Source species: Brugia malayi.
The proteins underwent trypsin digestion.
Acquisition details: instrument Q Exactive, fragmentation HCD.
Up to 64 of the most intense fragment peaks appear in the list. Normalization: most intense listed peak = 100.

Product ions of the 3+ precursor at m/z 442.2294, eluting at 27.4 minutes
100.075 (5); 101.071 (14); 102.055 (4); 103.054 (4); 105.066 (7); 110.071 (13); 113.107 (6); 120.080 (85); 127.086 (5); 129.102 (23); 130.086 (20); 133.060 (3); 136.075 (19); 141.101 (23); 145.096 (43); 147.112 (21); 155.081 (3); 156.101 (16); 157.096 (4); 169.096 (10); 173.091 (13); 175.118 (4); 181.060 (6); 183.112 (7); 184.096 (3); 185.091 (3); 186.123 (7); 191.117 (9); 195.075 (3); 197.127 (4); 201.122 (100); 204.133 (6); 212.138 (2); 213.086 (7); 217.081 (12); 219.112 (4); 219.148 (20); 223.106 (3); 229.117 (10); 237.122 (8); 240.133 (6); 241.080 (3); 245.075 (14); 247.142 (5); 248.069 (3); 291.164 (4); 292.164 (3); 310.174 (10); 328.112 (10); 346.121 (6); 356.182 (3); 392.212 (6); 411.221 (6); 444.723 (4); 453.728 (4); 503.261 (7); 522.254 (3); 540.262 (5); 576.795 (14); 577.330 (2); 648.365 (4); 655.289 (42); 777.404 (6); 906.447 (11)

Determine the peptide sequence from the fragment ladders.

The uncharged mass of the precursor at m/z 442.2294 (3+) is 1323.666 Da.

y series read C-terminus first; origin at water plus a proton (19.018):
y1 147.112: +128.094 = K
y2 204.133: +57.021 = G
y3 291.164: +87.031 = S
y4 392.212: +101.048 = T
y5 577.330: +185.118 = K(+57.02)
y6 648.365: +71.035 = A
y7 777.404: +129.039 = E
y8 906.447: +129.043 = E
Interval from the last y ion to the full peptide (MH+): 418.23 = a stretch of undetermined residues

These steps get as far as <gap 418.23>EEAK(cam)TSGK, leaving the gaps open.

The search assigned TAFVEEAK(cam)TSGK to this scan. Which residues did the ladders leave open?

Gap 418.23 -> TAFV (418.222)
Total: 1323.667 Da calculated, 1323.666 Da from the precursor.

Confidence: very likely, 90%
Peak annotations: 147.112 y1, 204.133 y2, 291.164 y3, 392.212 y4, 577.330 y5, 648.365 y6, 777.404 y7, 906.447 y8, 453.728 y8++, 503.261 y9++, 576.795 y10++, 173.091 b2, 129.102 y1-H2O, 130.086 y1-NH3, 186.123 y2-H2O, 444.723 y8-H2O++, 155.081 b2-H2O, 145.096 a2, 292.164 a3, 102.055 imm(E), 120.080 imm(F)